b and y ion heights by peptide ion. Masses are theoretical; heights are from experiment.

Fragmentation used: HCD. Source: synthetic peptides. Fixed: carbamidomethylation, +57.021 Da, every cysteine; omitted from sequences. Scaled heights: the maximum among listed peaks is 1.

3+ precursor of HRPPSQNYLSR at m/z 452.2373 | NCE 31
175.119;0.604 [y1]
244.640;0.100 [b4^2+]
262.151;0.363 [y2]
288.156;0.275 [b5^2+]
294.167;0.594 [b2]
352.185;0.557 [b6^2+]
375.235;0.477 [y3]
409.207;0.413 [b7^2+]
434.220;0.142 [y7^2+]
482.746;0.146 [y8^2+]
490.738;0.328 [b8^2+]
531.272;1.000 [y9^2+]
538.298;0.452 [y4]
547.281;0.321 [b9^2+]
590.797;0.143 [b10^2+]
609.323;0.742 [y10^2+]
652.341;0.684 [y5]
817.406;0.189 [b7]

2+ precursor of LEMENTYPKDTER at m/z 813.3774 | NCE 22
175.119;0.100 [y1]
243.134;0.104 [b2]
405.209;0.360 [y3]
520.236;0.076 [y4]
562.273;0.080 [y9^2+]
626.794;0.099 [y10^2+]
692.314;1.000 [y11^2+]
718.308;0.117 [b6]
745.384;0.899 [y6]
756.835;0.090 [y12^2+]
881.371;0.214 [b7]
908.447;0.200 [y7]
1009.495;0.176 [y8]
1123.538;0.252 [y9]
1221.546;0.291 [b10]
1451.636;0.064 [b12]

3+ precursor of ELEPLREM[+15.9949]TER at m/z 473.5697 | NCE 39
175.119;1.000 [y1]
243.134;0.185 [b2]
304.162;0.306 [y2]
405.209;0.275 [y3]
419.198;0.222 [y6^2+]
475.740;0.491 [y7^2+]
524.266;0.700 [y8^2+]
552.245;0.054 [y4]
588.788;0.122 [y9^2+]
645.330;0.040 [y10^2+]
681.287;0.048 [y5]

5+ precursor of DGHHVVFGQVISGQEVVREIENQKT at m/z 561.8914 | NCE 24
120.066;0.022 [y1]
248.160;0.011 [y2]
323.159;0.017 [b6^2+]
326.491;0.017 [b9^3+]
396.693;0.015 [b7^2+]
397.209;0.022 [b11^3+]
425.204;0.014 [b8^2+]
426.219;0.083 [b12^3+]
447.173;0.014 [b4]
489.233;0.782 [b9^2+]
491.595;0.022 [y12^3+]
509.270;0.014 [y8^2+]
538.767;0.692 [b10^2+]
539.613;0.037 [y14^3+]
546.242;0.026 [b5]
558.804;0.056 [y9^2+]
577.307;0.018 [y15^3+]
595.309;0.055 [b11^2+]
608.338;0.105 [y10^2+]
619.305;0.019 [y5]
638.825;0.024 [b12^2+]
645.310;0.035 [b6]
672.859;0.156 [y11^2+]
731.365;0.015 [b14^2+]
736.889;0.059 [y12^2+]
765.400;0.175 [y13^2+]
792.379;0.013 [b7]
808.916;1.000 [y14^2+]
849.400;0.024 [b8]
865.458;0.049 [y15^2+]
977.459;0.100 [b9]
1076.527;0.009 [b10]

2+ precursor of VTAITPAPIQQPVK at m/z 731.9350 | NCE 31
147.113;0.187 [y1]
201.123;0.216 [b2]
246.181;0.024 [y2]
272.160;0.186 [b3]
343.234;0.050 [y3]
385.245;0.125 [b4]
405.248;0.093 [y7^2+]
471.293;0.039 [y4]
486.292;0.125 [b5]
489.293;0.124 [y9^2+]
539.816;0.148 [y10^2+]
809.488;0.335 [y7]
880.525;0.047 [y8]
977.578;1.000 [y9]
1078.625;0.401 [y10]
1191.710;0.071 [y11]

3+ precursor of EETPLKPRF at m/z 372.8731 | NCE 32
166.086;0.024 [y1]
210.124;0.031 [y3^2+]
259.092;0.015 [b2]
274.171;0.021 [y4^2+]
322.187;0.038 [y2]
330.713;0.030 [y5^2+]
379.240;0.562 [y6^2+]
419.240;1.000 [y3]
429.763;0.091 [y7^2+]
476.267;0.033 [b8^2+]
547.335;0.641 [y4]
660.419;0.562 [y5]
757.472;0.135 [y6]

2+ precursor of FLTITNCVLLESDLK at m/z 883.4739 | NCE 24
147.113;0.063 [y1]
260.197;0.094 [y2]
261.160;0.367 [b2]
362.207;0.422 [b3]
375.224;0.061 [y3]
462.256;0.246 [y4]
475.292;0.065 [b4]
576.339;0.063 [b5]
591.298;0.281 [y5]
595.808;0.016 [y10^2+]
646.332;0.094 [y11^2+]
690.382;0.036 [b6]
702.874;0.074 [y12^2+]
704.383;0.275 [y6]
753.398;0.247 [y13^2+]
809.940;0.042 [y14^2+]
817.467;0.312 [y7]
850.413;0.027 [b7]
916.535;0.182 [y8]
949.481;0.033 [b8]
1062.565;0.041 [b9]
1076.566;0.245 [y9]
1175.649;0.024 [b10]
1190.609;0.482 [y10]
1291.656;1.000 [y11]
1304.692;0.023 [b11]
1391.724;0.008 [b12]
1404.740;0.254 [y12]
1505.788;0.348 [y13]
1618.872;0.006 [y14]
1619.835;0.006 [b14]

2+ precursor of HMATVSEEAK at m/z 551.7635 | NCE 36
147.113;1.000 [y1]
218.150;0.478 [y2]
269.107;0.682 [b2]
347.193;0.133 [y3]
563.267;0.193 [y5]
834.420;0.379 [y8]
965.461;0.183 [y9]

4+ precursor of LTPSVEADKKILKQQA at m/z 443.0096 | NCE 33
215.139;1.000 [b2]
218.114;0.206 [y2]
294.179;0.014 [y5^2+]
346.172;0.182 [y3]
350.721;0.008 [y6^2+]
381.568;0.019 [y10^3+]
399.224;0.010 [b4]
414.769;0.129 [y7^2+]
457.605;0.007 [y12^3+]
474.267;0.323 [y4]
478.816;0.508 [y8^2+]
486.616;0.025 [y13^3+]
498.292;0.041 [b5]
518.966;0.554 [y14^3+]
535.298;0.008 [b10^2+]
536.330;0.060 [y9^2+]
552.649;0.021 [y15^3+]
571.848;0.154 [y10^2+]
587.351;0.261 [y5]
591.840;0.037 [b11^2+]
636.370;0.233 [y11^2+]
685.904;0.264 [y12^2+]
700.435;0.206 [y6]
729.420;0.555 [y13^2+]
777.946;0.025 [y14^2+]
828.530;0.119 [y7]
956.625;0.034 [y8]
1071.652;0.025 [y9]
1142.689;0.025 [y10]
1271.732;0.023 [y11]

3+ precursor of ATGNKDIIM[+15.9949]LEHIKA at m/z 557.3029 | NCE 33
173.092;0.492 [b2]
218.150;0.561 [y2]
331.234;0.352 [y3]
429.231;0.201 [y7^2+]
468.293;0.315 [y4]
472.251;0.119 [b5]
587.278;0.318 [b6]
597.336;0.323 [y5]
670.337;0.174 [b12^2+]
700.362;1.000 [b7]
710.420;0.437 [y6]
749.408;0.492 [y13^2+]
799.932;0.210 [y14^2+]
813.446;0.223 [b8]
857.455;0.681 [y7]
970.539;0.126 [y8]

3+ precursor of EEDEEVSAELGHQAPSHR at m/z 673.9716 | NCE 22
175.119;0.010 [y1]
248.635;0.006 [y4^2+]
259.092;0.103 [b2]
284.154;0.003 [y5^2+]
348.183;0.003 [y6^2+]
374.119;0.077 [b3]
399.210;0.002 [y3]
416.712;0.013 [y7^2+]
445.223;0.056 [y8^2+]
496.263;0.045 [y4]
501.765;0.057 [y9^2+]
503.162;0.019 [b4]
566.286;0.075 [y10^2+]
567.300;0.031 [y5]
601.805;0.157 [y11^2+]
632.205;0.027 [b5]
645.321;1.000 [y12^2+]
694.855;0.582 [y13^2+]
695.358;0.423 [y6]
727.307;0.003 [b13^2+]
731.273;0.022 [b6]
759.376;0.324 [y14^2+]
762.826;0.006 [b14^2+]
823.898;0.088 [y15^2+]
832.417;0.003 [y7]
881.411;0.277 [y16^2+]
889.439;0.008 [y8]
923.398;0.003 [b17^2+]
945.932;0.010 [y17^2+]
1018.385;0.004 [b9]

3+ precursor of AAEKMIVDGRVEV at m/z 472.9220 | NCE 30
118.086;0.116 [y1]
143.081;0.118 [b2]
266.133;0.020 [b5^2+]
272.124;0.027 [b3]
400.219;0.075 [b4]
531.260;0.236 [b5]
559.320;0.356 [y5]
573.321;0.103 [y10^2+]
637.842;0.072 [y11^2+]
644.344;0.447 [b6]
673.361;0.095 [y12^2+]
674.347;1.000 [y6]
773.415;0.291 [y7]
886.499;0.113 [y8]
1017.540;0.117 [y9]